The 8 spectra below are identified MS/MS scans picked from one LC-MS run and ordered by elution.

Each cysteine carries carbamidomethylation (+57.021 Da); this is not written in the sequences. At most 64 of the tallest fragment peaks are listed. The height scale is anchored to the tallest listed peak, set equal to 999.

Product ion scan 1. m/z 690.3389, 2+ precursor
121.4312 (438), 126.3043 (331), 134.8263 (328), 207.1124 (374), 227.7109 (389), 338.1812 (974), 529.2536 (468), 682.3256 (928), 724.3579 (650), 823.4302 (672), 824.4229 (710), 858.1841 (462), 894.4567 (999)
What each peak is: [(207.1124, "a2"), (338.1812, "y2"), (724.3579, "y5"), (823.4302, "y6"), (894.4567, "y7")]
Proposed peptides:
* AYNHAVEKEYR: 90%
Modified residues: none; Elemental formula: C61H90N18O19; Matched intensity: 48%; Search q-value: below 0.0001; Measured neutral mass: 1378.663 Da

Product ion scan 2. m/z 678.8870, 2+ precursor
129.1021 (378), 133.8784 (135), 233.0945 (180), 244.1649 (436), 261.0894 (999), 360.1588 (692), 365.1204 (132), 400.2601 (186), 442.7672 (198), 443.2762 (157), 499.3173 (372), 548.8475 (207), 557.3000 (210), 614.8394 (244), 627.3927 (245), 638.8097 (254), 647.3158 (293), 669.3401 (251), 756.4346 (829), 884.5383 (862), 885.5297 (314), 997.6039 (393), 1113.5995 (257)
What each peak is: [(129.1021, "y1-H2O"), (233.0945, "a2"), (244.1649, "y2"), (261.0894, "b2"), (360.1588, "b3"), (400.2601, "y3"), (442.7672, "y7++"), (499.3173, "y8++"), (548.8475, "y9++"), (557.3000, "b9++"), (627.3927, "y5"), (756.4346, "y6"), (884.5383, "y7"), (997.6039, "y8"), (1113.5995, "b9")]
Proposed peptides:
* MEVLKEQVRPK: 99%
Modified residues: none; Elemental formula: C59H105N17O17S; Matched intensity: 78%; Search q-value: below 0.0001; Measured neutral mass: 1355.759 Da

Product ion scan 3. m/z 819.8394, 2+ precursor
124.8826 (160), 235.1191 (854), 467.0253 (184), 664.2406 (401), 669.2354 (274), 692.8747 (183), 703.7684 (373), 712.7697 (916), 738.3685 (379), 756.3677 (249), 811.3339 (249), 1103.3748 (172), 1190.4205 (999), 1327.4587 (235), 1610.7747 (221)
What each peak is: [(235.1191, "internal PH"), (664.2406, "y11++"), (703.7684, "y12-H2O++"), (712.7697, "y12++"), (811.3339, "precursor-NH3++"), (1103.3748, "y9"), (1190.4205, "y10")]
Proposed peptides:
* LTPHSSDDDDMSYR: 90%
Modified residues: none; Elemental formula: C66H99N19O28S; Matched intensity: 68%; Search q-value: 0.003; Measured neutral mass: 1637.664 Da

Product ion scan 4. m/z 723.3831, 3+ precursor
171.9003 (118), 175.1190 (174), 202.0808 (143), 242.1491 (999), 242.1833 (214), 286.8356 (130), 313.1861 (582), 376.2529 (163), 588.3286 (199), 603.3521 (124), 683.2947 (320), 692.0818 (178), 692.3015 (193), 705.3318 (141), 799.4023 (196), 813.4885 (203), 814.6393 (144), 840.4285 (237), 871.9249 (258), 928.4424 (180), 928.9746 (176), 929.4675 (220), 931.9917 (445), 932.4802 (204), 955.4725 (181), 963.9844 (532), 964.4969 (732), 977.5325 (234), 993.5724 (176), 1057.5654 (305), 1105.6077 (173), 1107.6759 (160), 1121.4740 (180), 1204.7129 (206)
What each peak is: [(242.1491, "b2"), (313.1861, "b3"), (376.2529, "y3"), (588.3286, "y5"), (813.4885, "y7"), (871.9249, "y15++"), (931.9917, "y17-CH4SO++"), (955.4725, "y17-NH3++"), (963.9844, "y17++"), (993.5724, "y9-CH4SO"), (1057.5654, "y9")]
Proposed peptides:
* LQALEQAEDLPM[Oxidation]PKPDKTK: 90%
Modified residues: oxidation on M12; Elemental formula: C94H158N24O32S; Matched intensity: 46%; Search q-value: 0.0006; Measured neutral mass: 2167.127 Da

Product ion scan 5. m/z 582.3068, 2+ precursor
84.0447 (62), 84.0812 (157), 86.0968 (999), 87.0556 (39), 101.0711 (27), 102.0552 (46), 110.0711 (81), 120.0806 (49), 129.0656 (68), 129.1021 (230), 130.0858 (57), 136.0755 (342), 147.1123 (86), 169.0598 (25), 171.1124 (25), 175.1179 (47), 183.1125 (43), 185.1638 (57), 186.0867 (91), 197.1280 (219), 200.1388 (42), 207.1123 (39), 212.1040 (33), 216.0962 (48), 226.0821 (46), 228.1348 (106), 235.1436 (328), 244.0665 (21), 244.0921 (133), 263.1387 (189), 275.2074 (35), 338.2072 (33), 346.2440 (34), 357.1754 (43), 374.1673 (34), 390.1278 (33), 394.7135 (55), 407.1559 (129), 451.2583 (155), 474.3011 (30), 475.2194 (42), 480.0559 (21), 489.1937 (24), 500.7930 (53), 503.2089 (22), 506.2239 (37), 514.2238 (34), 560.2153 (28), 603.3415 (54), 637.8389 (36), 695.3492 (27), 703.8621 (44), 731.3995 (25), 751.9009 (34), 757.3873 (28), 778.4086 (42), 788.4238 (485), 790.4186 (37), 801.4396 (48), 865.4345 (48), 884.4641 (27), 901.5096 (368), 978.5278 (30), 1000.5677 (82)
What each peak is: [(84.0447, "imm E-H2O"), (86.0968, "imm L/I"), (87.0556, "imm N"), (102.0552, "imm E"), (169.0598, "b2-NH3"), (175.1179, "y1"), (186.0867, "b2"), (778.4086, "y6"), (801.4396, "y7-CH4SO"), (865.4345, "y7"), (978.5278, "y8")]
Proposed peptides:
* ANLSTLM[Oxidation]IER: 90%
Modified residues: oxidation on M7; Elemental formula: C48H86N14O17S; Matched intensity: 25%; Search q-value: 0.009; Measured neutral mass: 1162.599 Da

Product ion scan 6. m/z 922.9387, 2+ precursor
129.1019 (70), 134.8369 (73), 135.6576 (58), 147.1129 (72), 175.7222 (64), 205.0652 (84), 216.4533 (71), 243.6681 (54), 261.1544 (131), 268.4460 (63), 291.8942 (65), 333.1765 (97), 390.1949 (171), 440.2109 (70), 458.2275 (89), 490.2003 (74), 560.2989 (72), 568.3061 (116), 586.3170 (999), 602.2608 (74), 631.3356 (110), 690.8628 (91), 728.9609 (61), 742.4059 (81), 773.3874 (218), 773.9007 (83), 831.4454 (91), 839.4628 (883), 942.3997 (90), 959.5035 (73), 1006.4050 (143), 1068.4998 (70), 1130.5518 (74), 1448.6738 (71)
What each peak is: [(129.1019, "y1-H2O"), (147.1129, "y1"), (205.0652, "internal M[Oxidation]G"), (333.1765, "y3"), (440.2109, "internal DNIP"), (490.2003, "b5"), (568.3061, "y6-H2O"), (586.3170, "y6"), (742.4059, "y8"), (839.4628, "y9"), (1006.4050, "b10")]
Proposed peptides:
* GLM[Oxidation]GDSSDNIPGVPGVGEK: 90%
Modified residues: oxidation on M3; Elemental formula: C76H125N21O30S; Matched intensity: 57%; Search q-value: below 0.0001; Measured neutral mass: 1843.863 Da

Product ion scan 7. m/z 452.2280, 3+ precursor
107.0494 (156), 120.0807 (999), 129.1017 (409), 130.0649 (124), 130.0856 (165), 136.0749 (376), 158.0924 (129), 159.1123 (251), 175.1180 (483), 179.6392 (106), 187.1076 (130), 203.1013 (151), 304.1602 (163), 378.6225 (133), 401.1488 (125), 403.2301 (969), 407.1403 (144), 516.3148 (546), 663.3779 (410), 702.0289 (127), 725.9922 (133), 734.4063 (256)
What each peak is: [(120.0807, "imm F"), (158.0924, "y1-NH3"), (175.1180, "y1"), (203.1013, "b2"), (304.1602, "y2"), (403.2301, "y3"), (516.3148, "y4"), (663.3779, "y5")]
Proposed peptides:
* TTEGMTAFIVER: 99%
Modified residues: none; Elemental formula: C58H95N15O20S; Matched intensity: 59%; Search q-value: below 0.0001; Measured neutral mass: 1353.662 Da

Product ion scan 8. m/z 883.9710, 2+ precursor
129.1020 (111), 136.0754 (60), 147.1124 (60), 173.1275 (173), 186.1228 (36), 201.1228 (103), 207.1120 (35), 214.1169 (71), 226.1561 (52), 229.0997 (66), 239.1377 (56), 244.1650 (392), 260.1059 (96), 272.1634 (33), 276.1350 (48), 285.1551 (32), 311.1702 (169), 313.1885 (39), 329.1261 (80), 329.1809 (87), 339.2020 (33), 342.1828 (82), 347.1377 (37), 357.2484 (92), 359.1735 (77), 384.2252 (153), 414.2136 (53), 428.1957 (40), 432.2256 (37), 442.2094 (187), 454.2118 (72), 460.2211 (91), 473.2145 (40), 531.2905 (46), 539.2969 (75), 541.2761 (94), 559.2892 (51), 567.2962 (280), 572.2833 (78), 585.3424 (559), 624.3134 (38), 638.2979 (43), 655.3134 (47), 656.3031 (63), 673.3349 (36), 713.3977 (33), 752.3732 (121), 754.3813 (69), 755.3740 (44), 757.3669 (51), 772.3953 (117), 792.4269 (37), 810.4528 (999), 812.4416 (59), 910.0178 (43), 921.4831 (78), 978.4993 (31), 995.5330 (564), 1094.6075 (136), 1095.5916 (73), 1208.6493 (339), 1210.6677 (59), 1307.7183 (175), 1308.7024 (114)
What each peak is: [(129.1020, "y1-H2O"), (147.1124, "y1"), (173.1275, "a2"), (186.1228, "internal VN-CO"), (201.1228, "b2"), (214.1169, "internal VN"), (226.1561, "y2-H2O"), (229.0997, "internal PM"), (244.1650, "y2"), (260.1059, "internal AGM"), (272.1634, "b3"), (285.1551, "internal VGQ"), (311.1702, "b4-H2O"), (313.1885, "internal VNV"), (329.1809, "b4"), (342.1828, "internal PML"), (357.2484, "y3"), (359.1735, "internal AGMV"), (432.2256, "a5"), (442.2094, "b5-H2O"), (454.2118, "internal PGAPM"), (460.2211, "b5"), (541.2761, "b6-H2O"), (559.2892, "b6"), (567.2962, "internal PGAPML"), (585.3424, "y5"), (656.3031, "b7-NH3"), (673.3349, "b7"), (713.3977, "y7"), (755.3740, "b8-NH3"), (772.3953, "b8"), (810.4528, "y8"), (921.4831, "y9-NH3"), (978.4993, "y10-NH3"), (995.5330, "y10"), (1094.6075, "y11"), (1208.6493, "y12"), (1307.7183, "y13")]
Proposed peptides:
* SIAGMVNVGQPGAPMLPK: 99%
Modified residues: none; Elemental formula: C77H131N21O22S2; Matched intensity: 78%; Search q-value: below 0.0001; Measured neutral mass: 1765.927 Da

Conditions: The biological material was derived from Bacillus atrophaeus ATCC 9372. The sample: strain: ATCC 9372; material: spores; extract: SDS-PAGE single band, trypsin digest. Digested with trypsin. Instrument: Q Exactive HF.